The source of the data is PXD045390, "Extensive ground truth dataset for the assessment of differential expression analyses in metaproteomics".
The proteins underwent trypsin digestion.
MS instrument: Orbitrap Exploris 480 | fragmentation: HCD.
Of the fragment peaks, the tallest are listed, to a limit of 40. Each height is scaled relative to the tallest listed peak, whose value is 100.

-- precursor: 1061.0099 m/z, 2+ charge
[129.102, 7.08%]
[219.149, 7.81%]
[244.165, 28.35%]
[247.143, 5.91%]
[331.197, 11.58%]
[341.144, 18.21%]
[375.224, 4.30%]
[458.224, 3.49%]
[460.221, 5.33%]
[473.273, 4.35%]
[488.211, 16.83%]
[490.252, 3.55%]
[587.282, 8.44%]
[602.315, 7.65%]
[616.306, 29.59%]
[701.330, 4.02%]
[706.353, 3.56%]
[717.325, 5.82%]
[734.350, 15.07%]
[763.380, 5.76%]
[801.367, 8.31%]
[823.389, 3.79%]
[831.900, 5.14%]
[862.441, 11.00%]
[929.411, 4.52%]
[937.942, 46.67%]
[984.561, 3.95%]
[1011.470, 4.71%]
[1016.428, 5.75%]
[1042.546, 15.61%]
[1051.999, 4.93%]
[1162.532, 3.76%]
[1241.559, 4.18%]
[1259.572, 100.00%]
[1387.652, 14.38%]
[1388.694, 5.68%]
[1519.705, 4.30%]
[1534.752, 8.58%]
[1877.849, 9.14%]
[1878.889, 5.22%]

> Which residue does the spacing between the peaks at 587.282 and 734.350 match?
The distance between the peaks is 147.068, which fits the residue mass of phenylalanine (F), 147.068.

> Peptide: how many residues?
20 amino acid residues.

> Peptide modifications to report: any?
No, none to report.

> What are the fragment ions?
244.17 is y2 +PK | 331.20 is y3 +S | 473.27 is y5 +AA | 602.32 is y6 +E | 1162.53 is y12 | 1259.57 is y13 +P | 1387.65 is y14 +K | 1534.75 is y15 +F | 831.90 is y16^2 +Q | 937.94 is y18^2 +PD | 1011.47 is y19^2 +F | 247.14 is b2 +VF | 587.28 is b5 +PDQ | 734.35 is b6 +F | 862.44 is b7 +K | 1519.71 is b14 | 1877.85 is b18 | 129.10 is y1-H2O | 1241.56 is y13-H2O | 823.39 is y16-NH3^2 | 717.33 is b6-NH3 | 219.15 is a2 | 706.35 is a6 | 1052.00 is p-H2O^2 | 341.14 is int PDQ | 488.21 is int FPDQ | 616.31 is int PDQFK

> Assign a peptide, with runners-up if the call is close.
#1 VFPDQFKPGTETGDEAASPK, probability 99%

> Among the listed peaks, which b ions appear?
b2, b5, b6, b7, b14 and b18.